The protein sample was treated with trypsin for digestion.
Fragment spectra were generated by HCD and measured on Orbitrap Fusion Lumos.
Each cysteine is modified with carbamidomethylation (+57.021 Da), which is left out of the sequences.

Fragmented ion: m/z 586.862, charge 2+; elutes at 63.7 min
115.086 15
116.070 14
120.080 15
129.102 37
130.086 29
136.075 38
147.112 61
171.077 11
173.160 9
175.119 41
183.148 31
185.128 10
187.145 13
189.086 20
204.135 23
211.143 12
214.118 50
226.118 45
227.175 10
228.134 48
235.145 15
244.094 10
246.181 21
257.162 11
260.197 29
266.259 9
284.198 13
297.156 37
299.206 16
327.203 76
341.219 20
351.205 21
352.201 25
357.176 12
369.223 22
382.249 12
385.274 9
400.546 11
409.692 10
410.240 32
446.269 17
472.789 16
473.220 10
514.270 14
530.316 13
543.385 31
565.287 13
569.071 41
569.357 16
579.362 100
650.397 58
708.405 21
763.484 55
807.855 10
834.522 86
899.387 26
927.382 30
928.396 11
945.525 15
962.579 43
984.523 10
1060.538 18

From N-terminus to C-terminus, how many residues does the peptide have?
Its length is 11 residues.

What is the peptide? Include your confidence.
LPQALAPLPPR (confidence 99%)

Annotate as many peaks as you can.
y1+ at 175.119, a2+ at 183.148, b2+ at 211.143, int PQA at 297.156, y3-NH3+ at 352.201, y3+ at 369.223, y7++ at 382.249, b4+ at 410.240, y10++ at 530.316, y5+ at 579.362, y6+ at 650.397, y7+ at 763.484, y8+ at 834.522, y9+ at 962.579

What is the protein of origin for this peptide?
Vacuolar protein sorting-associated protein 37B (VPS37B, Q9H9H4), residues 169 to 179.

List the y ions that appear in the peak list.
y1, y3, y5, y6, y7, y8, y9 and y10.

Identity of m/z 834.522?
The ion y8+ accounts for m/z 834.522: the last 8 residues (ALAPLPPR), charge 1+.